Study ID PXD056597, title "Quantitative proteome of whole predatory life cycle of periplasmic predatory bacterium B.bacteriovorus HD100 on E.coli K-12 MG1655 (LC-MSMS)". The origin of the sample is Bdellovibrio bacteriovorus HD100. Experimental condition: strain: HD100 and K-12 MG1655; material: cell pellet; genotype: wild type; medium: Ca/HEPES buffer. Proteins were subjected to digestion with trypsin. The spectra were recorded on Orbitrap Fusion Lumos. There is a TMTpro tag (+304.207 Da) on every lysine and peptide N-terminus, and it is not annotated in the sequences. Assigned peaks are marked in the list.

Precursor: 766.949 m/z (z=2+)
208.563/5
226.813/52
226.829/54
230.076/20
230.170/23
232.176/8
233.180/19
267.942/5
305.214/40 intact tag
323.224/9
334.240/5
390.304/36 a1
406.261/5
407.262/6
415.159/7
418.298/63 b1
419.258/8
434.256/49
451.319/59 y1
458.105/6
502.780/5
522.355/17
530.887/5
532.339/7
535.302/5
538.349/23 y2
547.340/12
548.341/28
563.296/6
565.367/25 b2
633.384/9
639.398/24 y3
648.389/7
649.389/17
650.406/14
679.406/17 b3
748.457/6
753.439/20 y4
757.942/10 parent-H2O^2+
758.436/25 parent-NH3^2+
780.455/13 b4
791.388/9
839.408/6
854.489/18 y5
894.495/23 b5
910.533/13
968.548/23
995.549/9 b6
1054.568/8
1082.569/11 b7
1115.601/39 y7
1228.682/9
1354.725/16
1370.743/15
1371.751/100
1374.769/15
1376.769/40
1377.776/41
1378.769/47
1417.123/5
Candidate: IFNTNTSK
Chance of being right: 99%
Alternatives: none
Molecular formula: C56[13C]14H115N13[15N]4O20
Monoisotopic mass: 1531.8855 Da
Bond coverage: 7 of 7
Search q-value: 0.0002
Organism: Bdellovibrio bacteriovorus
Order not fixed by the main ion series: none